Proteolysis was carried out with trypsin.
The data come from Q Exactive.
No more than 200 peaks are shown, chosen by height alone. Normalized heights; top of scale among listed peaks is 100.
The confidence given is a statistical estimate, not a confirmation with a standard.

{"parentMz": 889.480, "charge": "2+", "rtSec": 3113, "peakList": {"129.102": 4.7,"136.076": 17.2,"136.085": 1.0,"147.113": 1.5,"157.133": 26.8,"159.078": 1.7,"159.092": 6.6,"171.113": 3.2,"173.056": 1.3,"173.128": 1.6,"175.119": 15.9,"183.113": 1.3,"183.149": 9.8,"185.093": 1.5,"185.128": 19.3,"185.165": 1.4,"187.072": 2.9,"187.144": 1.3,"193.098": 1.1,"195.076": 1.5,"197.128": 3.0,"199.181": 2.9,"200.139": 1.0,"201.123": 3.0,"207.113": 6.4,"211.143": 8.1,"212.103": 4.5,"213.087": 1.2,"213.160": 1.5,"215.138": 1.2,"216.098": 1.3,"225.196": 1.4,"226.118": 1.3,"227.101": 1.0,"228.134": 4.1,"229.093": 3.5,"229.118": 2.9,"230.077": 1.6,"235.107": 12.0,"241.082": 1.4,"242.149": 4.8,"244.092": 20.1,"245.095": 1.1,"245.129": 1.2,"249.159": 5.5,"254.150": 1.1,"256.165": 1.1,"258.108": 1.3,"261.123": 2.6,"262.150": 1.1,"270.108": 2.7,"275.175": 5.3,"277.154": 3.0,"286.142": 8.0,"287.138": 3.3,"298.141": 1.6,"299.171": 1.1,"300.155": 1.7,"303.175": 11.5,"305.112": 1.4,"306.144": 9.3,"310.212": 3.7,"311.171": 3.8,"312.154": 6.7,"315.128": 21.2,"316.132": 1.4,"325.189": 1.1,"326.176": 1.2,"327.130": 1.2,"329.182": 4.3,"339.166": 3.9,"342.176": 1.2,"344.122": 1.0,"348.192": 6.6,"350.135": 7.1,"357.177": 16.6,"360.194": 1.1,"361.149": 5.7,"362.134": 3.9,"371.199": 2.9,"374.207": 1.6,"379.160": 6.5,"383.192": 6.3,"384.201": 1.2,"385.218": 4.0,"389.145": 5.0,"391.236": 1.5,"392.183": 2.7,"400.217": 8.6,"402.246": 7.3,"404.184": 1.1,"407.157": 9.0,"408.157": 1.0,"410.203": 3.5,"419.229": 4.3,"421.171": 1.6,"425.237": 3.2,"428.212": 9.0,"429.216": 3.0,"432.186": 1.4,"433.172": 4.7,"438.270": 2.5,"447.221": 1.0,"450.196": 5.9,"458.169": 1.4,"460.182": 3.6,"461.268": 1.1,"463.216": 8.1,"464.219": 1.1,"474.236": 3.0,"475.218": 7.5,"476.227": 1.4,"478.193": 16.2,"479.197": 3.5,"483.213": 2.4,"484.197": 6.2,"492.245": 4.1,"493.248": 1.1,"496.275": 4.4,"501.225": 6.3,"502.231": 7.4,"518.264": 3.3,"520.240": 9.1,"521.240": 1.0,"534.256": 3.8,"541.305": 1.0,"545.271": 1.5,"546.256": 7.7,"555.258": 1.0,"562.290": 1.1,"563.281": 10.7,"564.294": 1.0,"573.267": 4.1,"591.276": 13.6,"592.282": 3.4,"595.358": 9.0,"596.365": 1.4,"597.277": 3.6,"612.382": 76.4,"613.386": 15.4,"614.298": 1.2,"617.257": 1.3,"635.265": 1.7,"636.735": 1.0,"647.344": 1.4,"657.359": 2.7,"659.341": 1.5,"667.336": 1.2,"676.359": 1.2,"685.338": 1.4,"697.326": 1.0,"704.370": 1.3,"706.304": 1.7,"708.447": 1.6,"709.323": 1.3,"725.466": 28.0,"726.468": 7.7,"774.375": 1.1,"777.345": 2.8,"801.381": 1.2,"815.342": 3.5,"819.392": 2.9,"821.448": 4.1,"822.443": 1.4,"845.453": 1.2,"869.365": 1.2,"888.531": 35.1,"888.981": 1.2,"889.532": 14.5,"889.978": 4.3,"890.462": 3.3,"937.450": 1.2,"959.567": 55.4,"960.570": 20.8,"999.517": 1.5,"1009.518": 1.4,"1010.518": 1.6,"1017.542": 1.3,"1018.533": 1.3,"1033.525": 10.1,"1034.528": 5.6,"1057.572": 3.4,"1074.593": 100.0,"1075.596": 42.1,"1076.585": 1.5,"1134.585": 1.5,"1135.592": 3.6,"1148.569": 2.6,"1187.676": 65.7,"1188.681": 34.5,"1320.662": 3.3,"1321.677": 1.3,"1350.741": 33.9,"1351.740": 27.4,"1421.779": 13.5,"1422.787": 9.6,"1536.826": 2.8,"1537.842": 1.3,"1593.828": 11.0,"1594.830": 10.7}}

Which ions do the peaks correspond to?
175.119 = y_1 +R; 303.175 = y_2 +Q; 402.246 = y_3 +V; 612.382 = y_5 +PI; 725.466 = y_6 +L; 959.567 = y_8 +AY; 1074.593 = y_9 +D; 1187.676 = y_10 +I; 1350.741 = y_11 +Y; 1421.779 = y_12 +A; 1593.828 = y_14 +GD; 185.128 = b_2 +AI; 242.149 = b_3 +G; 357.177 = b_4 +D; 428.212 = b_5 +A; 591.276 = b_6 +Y; 819.392 = b_8 +ID; 385.218 = y_3-NH3; 595.358 = y_5-NH3; 708.447 = y_6-NH3; 1057.572 = y_9-NH3; 845.453 = y_15-NH3++; 339.166 = b_4-H2O; 410.203 = b_5-H2O; 573.267 = b_6-H2O; 801.381 = b_8-H2O; 1148.569 = b_11-H2O; 157.133 = a_2; 329.182 = a_4; 400.217 = a_5; 563.281 = a_6; 159.078 = int(DA-CO); 171.113 = int(IG); 173.056 = int(GD); 183.149 = int(LP-CO); 185.165 = int(IV-CO); 187.072 = int(DA); 200.139 = int(VQ-CO); 201.123 = int(ID-CO); 207.113 = int(AY-CO); 211.143 = int(LP); 213.160 = int(IV); 228.134 = int(VQ); 229.118 = int(ID); 235.107 = int(AY); 244.092 = int(GDA); 249.159 = int(YI-CO); 277.154 = int(YI); 286.142 = int(IGD); 300.155 = int(IDA); 310.212 = int(PIV); 348.192 = int(AYI); 350.135 = int(DAY); 374.207 = int(YLP); 392.183 = int(YID); 407.157 = int(GDAY); 438.270 = int(PIVQ); 463.216 = int(DAYI); 136.076 = immonium Y; 245.095 = int(GDA) isotope; 408.157 = int(GDAY) isotope; 429.216 = b_5 isotope; 464.219 = int(DAYI) isotope; 592.282 = b_6 isotope; 596.365 = y_5-NH3 isotope; 613.386 = y_5 isotope; 726.468 = y_6 isotope; 960.570 = y_8 isotope; 1075.596 = y_9 isotope; 1188.681 = y_10 isotope; 1351.740 = y_11 isotope; 1422.787 = y_12 isotope; 1594.830 = y_14 isotope

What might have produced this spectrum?
AIGDAYIDAYLPIVQR
Certainty: very high, 99%

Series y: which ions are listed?
y1, y2, y3, y5, y6, y8, y9, y10, y11, y12 and y14.

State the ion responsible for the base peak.
The signal at m/z 1074.593 is annotated y_9: the last 9 residues (DAYLPIVQR), charge 1+.